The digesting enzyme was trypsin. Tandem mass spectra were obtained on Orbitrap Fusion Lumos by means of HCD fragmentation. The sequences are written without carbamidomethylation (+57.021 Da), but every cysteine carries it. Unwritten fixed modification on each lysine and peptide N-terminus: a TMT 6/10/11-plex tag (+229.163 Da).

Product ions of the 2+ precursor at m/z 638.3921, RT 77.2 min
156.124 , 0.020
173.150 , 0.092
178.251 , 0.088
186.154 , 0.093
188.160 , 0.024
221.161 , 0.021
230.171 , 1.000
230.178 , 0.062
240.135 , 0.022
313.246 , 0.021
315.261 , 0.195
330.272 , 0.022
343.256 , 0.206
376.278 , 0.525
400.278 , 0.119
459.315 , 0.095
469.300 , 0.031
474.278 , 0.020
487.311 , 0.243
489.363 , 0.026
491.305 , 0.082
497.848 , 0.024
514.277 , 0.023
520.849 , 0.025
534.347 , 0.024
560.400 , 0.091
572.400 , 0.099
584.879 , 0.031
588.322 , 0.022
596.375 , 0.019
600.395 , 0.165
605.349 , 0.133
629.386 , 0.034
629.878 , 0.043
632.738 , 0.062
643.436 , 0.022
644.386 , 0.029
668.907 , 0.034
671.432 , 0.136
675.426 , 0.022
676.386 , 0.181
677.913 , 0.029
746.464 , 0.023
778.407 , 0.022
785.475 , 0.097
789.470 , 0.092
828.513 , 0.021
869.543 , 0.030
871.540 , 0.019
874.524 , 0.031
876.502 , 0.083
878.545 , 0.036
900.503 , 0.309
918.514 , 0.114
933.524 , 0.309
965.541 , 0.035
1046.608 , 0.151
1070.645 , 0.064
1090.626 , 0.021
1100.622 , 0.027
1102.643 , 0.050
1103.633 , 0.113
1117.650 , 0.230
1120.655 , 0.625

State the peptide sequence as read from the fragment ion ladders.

The 2+ precursor at m/z 638.3921 corresponds to a neutral mass of 1274.770 Da.

The y-ion series, read from the C-terminus, with a start of 19.018 (water plus a proton):
y1 376.278: +357.260 = K(+229.16)
y2 491.305: +115.027 = D
y3 605.349: +114.044 = N
y4 676.386: +71.037 = A
y5 789.470: +113.084 = L/I
y6 876.502: +87.032 = S
y7 933.524: +57.022 = G
Spacing between the final y ion and MH+: 342.25 = L/I with the terminal +229.16

b fragments, read from the N-terminus, starting with one proton (1.007):
b1 343.256: +342.249 = L/I with the terminal +229.16
b2 400.278: +57.022 = G
b3 487.311: +87.033 = S
b4 600.395: +113.084 = L/I
b5 671.432: +71.037 = A
b6 785.475: +114.043 = N
b7 900.503: +115.028 = D
Gap between the last b ion and the whole peptide (MH+, less water): 357.26 = K(+229.16)

It matches LGSLANDK, which is 1274.760 Da by calculation. The mass differences alone cannot distinguish L from I.

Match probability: 0.99
Annotated peaks: tag ion 230.171, y1 376.278, y7 933.524, b7 900.503, b3 487.311, b1 343.256, a1 315.261, y4 676.386, b4 600.395, b5 671.432, y3 605.349, b2 400.278, a4 572.400, b6 785.475, a3 459.315, y5 789.470, y6 876.502, y2 491.305, parent-NH3²⁺ 629.878, parent-H2O²⁺ 629.386, b3-H2O 469.300, y3-NH3 588.322, a5 643.436, y2-NH3 474.278